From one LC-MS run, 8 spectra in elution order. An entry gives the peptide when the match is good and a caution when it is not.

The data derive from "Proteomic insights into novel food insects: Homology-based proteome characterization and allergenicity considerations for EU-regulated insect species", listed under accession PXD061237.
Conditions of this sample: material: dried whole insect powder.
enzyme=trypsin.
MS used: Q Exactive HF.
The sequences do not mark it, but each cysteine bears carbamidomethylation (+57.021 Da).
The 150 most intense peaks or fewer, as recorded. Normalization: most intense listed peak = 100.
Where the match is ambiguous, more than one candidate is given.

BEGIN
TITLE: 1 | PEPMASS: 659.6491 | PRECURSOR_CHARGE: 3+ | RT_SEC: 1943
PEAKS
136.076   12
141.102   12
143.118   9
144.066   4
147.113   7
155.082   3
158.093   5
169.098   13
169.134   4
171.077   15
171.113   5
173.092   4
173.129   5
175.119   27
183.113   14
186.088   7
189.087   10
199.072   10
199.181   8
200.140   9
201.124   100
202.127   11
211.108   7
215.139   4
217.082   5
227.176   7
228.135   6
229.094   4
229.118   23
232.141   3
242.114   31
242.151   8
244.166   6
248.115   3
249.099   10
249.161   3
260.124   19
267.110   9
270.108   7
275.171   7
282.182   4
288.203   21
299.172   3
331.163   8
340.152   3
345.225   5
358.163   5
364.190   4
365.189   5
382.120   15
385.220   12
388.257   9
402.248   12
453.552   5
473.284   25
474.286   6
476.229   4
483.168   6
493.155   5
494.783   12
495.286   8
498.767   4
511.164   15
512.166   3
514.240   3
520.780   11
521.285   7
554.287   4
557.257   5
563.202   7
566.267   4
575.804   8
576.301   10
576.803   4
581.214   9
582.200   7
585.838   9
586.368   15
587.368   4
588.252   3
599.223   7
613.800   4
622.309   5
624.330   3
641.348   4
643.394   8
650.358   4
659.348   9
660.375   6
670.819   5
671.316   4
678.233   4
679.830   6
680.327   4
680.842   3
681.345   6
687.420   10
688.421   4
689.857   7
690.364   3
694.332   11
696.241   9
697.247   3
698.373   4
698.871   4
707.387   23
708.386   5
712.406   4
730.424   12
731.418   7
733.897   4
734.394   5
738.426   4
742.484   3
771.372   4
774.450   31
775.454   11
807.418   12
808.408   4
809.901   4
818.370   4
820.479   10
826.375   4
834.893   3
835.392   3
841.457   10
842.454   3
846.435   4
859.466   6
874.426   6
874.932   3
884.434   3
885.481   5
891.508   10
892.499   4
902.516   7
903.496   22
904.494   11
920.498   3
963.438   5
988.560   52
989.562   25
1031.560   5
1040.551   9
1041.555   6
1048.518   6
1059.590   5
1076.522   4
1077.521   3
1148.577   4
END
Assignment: DLEEANIQHESTLANLR with an aluminium ion in place of three protons (+23.958 Da) (unlocalised)
Est. probability: 0.90
Peak labels: y(1) at 175.119; y(2) at 288.203; y(3) at 402.248; y(4) at 473.284; y(5) at 586.368; y(6) at 687.420; y(7) at 774.450; y(8) at 903.496; y(9) at 1040.551; y(9)++ at 520.780; y(11)++ at 641.348; y(12)++ at 698.373; y(13)++ at 733.897; b(2) at 229.118; b(3) at 382.120; b(4) at 511.164; b(5) at 582.200; b(6) at 696.241; y(1)-NH3 at 158.093; y(3)-NH3 at 385.220; y(8)-H2O at 885.481; y(10)-H2O++ at 575.804; y(10)-NH3++ at 576.301; y(12)-NH3++ at 689.857; b(2)-H2O at 211.108; b(4)-H2O at 493.155; b(6)-H2O at 678.233; a(2) at 201.124; a(4) at 483.168; internal ST-H2O at 171.077; internal AN at 186.088; internal ST at 189.087; internal ES-H2O at 199.072; internal NI-CO at 200.140; internal TL at 215.139; internal ES at 217.082; internal NI at 228.135; internal IQ at 242.151; internal HE-H2O at 249.099; internal HE at 267.110; internal ANI at 299.172; a(2) isotope at 202.127; y(4) isotope at 474.286; b(4) isotope at 512.166; y(9)++ isotope at 521.285; y(10)-NH3++ isotope at 576.803; y(5) isotope at 587.368; y(6) isotope at 688.421; y(12)-NH3++ isotope at 690.364; b(6) isotope at 697.247; y(12)++ isotope at 698.871; y(13)++ isotope at 734.394; y(7) isotope at 775.454; y(8) isotope at 904.494; y(9) isotope at 1041.555

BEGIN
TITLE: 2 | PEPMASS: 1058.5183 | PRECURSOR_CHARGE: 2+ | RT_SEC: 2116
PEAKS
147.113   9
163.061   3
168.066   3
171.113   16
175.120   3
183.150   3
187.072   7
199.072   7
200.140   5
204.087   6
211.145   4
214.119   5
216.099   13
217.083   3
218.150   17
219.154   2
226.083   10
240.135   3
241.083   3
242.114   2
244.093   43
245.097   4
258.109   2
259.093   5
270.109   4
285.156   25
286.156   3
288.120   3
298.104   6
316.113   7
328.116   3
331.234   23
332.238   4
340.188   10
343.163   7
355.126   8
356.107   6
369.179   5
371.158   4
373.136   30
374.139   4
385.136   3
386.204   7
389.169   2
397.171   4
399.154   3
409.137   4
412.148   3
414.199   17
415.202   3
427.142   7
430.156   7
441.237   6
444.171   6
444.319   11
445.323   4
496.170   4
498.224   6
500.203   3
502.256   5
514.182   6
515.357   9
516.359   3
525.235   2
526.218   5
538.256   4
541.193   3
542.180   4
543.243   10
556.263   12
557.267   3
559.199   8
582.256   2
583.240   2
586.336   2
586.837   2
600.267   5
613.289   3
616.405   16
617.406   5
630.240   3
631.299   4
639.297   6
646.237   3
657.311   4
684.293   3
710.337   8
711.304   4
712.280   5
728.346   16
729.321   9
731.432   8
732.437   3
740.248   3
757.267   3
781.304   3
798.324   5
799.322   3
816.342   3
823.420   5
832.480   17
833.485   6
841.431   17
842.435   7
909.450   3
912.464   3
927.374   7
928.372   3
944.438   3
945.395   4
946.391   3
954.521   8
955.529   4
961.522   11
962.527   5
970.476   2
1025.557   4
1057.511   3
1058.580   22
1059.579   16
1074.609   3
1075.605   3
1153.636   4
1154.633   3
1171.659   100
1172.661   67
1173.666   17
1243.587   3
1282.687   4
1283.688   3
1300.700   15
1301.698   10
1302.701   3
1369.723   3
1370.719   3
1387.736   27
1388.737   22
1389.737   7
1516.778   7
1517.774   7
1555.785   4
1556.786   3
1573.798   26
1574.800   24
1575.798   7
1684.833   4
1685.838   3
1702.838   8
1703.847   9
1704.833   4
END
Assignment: no peptide assigned

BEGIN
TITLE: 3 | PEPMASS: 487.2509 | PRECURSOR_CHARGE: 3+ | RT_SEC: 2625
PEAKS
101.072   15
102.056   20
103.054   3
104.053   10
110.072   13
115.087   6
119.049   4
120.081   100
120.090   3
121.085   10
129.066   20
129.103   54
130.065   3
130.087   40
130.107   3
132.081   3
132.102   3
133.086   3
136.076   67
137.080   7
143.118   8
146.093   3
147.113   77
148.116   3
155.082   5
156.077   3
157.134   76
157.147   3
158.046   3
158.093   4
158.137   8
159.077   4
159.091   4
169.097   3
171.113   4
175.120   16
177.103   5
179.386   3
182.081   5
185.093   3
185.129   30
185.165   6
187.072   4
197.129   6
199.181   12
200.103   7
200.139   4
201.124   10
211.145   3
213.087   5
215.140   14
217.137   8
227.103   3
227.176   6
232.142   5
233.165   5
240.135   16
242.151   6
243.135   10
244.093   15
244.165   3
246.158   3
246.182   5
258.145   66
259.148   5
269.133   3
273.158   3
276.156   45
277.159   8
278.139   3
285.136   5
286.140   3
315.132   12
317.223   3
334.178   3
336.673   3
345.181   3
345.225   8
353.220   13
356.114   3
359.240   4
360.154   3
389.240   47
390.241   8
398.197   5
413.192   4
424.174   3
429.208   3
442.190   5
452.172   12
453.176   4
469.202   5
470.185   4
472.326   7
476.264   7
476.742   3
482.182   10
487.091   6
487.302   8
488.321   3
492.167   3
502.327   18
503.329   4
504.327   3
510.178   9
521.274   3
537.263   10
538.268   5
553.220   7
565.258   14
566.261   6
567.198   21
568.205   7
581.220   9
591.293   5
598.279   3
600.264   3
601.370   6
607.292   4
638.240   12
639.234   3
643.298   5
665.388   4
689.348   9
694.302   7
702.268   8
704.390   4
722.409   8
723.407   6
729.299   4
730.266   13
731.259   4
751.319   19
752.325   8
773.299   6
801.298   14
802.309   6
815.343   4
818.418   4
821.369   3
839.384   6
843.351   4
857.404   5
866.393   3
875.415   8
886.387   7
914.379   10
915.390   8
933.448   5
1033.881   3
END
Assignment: LAGADIETYLLEK plus an aluminium ion in place of three protons (+23.958 Da), site not determined
Est. probability: 0.90
Peak labels: y(1) at 147.113; y(2) at 276.156; y(3) at 389.240; y(4) at 502.327; y(5) at 665.388; b(2) at 185.129; b(3) at 242.151; b(5) at 452.172; b(6) at 565.258; b(7) at 694.302; y(1)-H2O at 129.103; y(1)-NH3 at 130.087; y(2)-H2O at 258.145; a(2) at 157.134; a(6) at 537.263; internal AGA at 200.103; internal YLL at 390.241; immonium E at 102.056; immonium Y at 136.076; y(1)-H2O isotope at 130.107; immonium Y isotope at 137.080; y(1) isotope at 148.116; y(2)-H2O isotope at 259.148; y(2) isotope at 277.159; b(5) isotope at 453.176; y(4) isotope at 503.329; a(6) isotope at 538.268; b(6) isotope at 566.261

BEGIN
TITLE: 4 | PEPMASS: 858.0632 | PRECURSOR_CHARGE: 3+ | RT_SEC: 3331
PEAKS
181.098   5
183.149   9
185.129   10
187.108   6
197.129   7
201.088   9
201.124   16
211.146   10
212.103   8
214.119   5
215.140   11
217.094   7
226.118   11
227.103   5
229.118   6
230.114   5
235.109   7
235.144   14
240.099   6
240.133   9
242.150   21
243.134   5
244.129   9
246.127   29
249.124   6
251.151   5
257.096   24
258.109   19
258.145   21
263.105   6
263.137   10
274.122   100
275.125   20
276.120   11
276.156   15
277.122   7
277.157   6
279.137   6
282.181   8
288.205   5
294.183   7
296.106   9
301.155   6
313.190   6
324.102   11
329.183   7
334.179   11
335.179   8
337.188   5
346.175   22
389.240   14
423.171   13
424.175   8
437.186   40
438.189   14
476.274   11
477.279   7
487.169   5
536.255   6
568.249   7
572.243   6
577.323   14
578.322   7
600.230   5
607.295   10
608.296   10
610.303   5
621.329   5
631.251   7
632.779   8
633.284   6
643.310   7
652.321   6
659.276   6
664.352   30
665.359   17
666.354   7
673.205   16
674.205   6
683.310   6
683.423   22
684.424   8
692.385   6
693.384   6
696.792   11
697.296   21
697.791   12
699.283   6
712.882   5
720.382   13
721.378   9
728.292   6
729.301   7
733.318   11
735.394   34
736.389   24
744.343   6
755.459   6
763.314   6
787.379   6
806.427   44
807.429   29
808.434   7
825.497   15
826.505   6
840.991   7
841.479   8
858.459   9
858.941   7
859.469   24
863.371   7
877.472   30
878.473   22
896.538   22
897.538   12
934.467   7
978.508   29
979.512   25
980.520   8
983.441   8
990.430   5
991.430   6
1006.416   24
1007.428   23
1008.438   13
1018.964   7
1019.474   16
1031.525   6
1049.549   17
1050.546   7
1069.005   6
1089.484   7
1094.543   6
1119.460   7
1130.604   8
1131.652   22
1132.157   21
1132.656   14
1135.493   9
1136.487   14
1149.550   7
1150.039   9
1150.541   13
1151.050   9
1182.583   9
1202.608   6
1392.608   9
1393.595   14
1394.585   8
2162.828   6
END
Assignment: LCYVALDFEQEMATAAASTSLEK and an aluminium ion in place of three protons (+23.958 Da), position not fixed by the fragments
Est. probability: 0.90
Peak labels: y(2) at 276.156; y(3) at 389.240; y(4) at 476.274; y(5) at 577.323; y(6) at 664.352; y(7) at 735.394; y(8) at 806.427; y(9) at 877.472; y(10) at 978.508; y(11) at 1049.549; y(18)++ at 983.441; y(19)++ at 1018.964; b(2) at 274.122; b(3) at 437.186; b(4) at 536.255; b(5) at 607.295; b(6) at 720.382; y(2)-H2O at 258.145; a(2) at 246.127; a(6) at 692.385; internal AL at 185.129; internal SL at 201.124; internal AAS-H2O at 212.103; internal AAA at 214.119; internal LE-CO at 215.140; internal ATA-H2O at 226.118; internal AAS at 230.114; internal EQ-H2O at 240.099; internal LE at 243.134; internal ATA at 244.129; internal EQ at 258.109; internal STS at 276.120; internal CY-CO at 296.106; internal CY at 324.102; internal YVA at 334.179; internal CYV at 423.171; b(2) isotope at 275.125; y(2) isotope at 277.157; internal CYV isotope at 424.175; b(3) isotope at 438.189; y(4) isotope at 477.279; y(5) isotope at 578.322; y(6) isotope at 665.359; y(8) isotope at 807.429; y(8) 2nd isotope at 808.434; y(9) isotope at 878.473; y(10) isotope at 979.512; y(10) 2nd isotope at 980.520; y(19)++ isotope at 1019.474; y(11) isotope at 1050.546

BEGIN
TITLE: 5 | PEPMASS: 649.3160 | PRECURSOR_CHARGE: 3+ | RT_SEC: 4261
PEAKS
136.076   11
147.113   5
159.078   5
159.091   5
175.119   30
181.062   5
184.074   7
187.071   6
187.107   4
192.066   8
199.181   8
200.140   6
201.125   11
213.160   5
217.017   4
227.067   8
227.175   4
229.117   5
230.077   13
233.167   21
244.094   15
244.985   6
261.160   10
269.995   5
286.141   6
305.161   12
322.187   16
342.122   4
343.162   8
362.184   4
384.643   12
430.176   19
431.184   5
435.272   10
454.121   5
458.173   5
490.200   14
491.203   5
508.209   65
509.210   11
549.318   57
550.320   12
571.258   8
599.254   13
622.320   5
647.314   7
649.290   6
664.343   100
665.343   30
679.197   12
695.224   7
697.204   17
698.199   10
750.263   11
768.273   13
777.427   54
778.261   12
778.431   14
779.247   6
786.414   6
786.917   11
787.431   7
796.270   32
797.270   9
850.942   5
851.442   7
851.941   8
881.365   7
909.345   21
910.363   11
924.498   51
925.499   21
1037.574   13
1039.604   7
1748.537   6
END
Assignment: DQEGQDVLLFIDNIFR plus an aluminium ion in place of three protons (+23.958 Da), site not determined
Est. probability: 0.90
Peak labels: y(1) at 175.119; y(2) at 322.187; y(3) at 435.272; y(4) at 549.318; y(5) at 664.343; y(6) at 777.427; y(7) at 924.498; y(8) at 1037.574; b(2) at 244.094; b(6) at 697.204; b(7) at 796.270; y(2)-NH3 at 305.161; y(5)-NH3 at 647.314; b(2)-NH3 at 227.067; b(6)-H2O at 679.197; b(7)-H2O at 778.261; b(7)-NH3 at 779.247; a(7) at 768.273; internal EG-CO at 159.078; internal EG at 187.071; internal LL-CO at 199.181; internal ID-CO at 201.125; internal VL at 213.160; internal LL at 227.175; internal ID at 229.117; internal DN at 230.077; internal LF-CO at 233.167; internal LF at 261.160; internal IDN at 343.162; y(4) isotope at 550.320; y(5) isotope at 665.343; y(6) isotope at 778.431; b(7) isotope at 797.270; y(7) isotope at 925.499

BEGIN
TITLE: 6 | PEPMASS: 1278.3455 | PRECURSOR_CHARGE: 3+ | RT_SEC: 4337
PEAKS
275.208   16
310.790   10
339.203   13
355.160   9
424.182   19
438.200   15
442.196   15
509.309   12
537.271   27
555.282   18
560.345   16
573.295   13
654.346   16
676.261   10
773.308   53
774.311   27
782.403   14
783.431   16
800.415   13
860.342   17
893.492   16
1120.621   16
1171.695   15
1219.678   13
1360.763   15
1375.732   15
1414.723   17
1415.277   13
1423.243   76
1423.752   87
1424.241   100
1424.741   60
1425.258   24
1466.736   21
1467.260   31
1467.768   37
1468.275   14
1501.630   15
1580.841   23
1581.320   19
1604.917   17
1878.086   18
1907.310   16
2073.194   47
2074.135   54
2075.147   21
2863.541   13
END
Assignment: EGSVSIVGAVSPPGGDFSDPVTTATLGIVQVFWGLDKK picked at isotope +2
Est. probability: 0.90
Bond coverage: 10 of 37; Order not fixed by the main ion series: E1-I6, V7-A9, P12-D19, P20-I28, Q30-V31, F32-W33, G34-D36
Peak labels: y(2) at 275.208; y(5) at 560.345; y(7) at 893.492; y(9) at 1120.621; y(10) at 1219.678; y(19) at 2073.194; y(27)++ at 1423.243; y(28)++ at 1466.736; b(6) at 573.295; b(9) at 800.415; y(27)-NH3++ at 1414.723; b(4)-H2O at 355.160; b(5)-H2O at 442.196; b(6)-H2O at 555.282; b(7)-H2O at 654.346; b(9)-H2O at 782.403; internal PPGGD at 424.182; y(27)++ isotope at 1423.752

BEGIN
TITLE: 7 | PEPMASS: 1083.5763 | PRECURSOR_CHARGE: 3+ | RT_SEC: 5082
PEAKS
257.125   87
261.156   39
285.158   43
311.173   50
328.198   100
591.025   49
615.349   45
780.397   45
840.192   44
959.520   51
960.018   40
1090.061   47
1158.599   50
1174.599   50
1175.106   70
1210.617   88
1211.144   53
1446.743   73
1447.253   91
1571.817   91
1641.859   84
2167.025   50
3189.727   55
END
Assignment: VGAGAPVYLAAVMEYLAAEVLELAGNAARDNK picked at isotope +2
Est. probability: 0.55
Peak labels: y(2) at 261.156; y(11) at 1158.599; y(16) at 1641.859; y(18)++ at 959.520; y(22)++ at 1174.599; b(4) at 285.158; internal NAA at 257.125; internal PVYLAA at 615.349; y(18)++ isotope at 960.018; y(22)++ isotope at 1175.106

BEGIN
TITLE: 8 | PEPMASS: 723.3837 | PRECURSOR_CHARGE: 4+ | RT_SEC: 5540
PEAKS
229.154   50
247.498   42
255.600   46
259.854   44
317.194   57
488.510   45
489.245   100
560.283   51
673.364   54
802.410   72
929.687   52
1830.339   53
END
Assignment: VGAGAPVYLAAVMEYLAAEVLELAGN[+0.9840]AAR
Est. probability: 0.60
Peak labels: y(3) at 317.194; y(5) at 489.245; y(6) at 560.283; y(7) at 673.364; y(8) at 802.410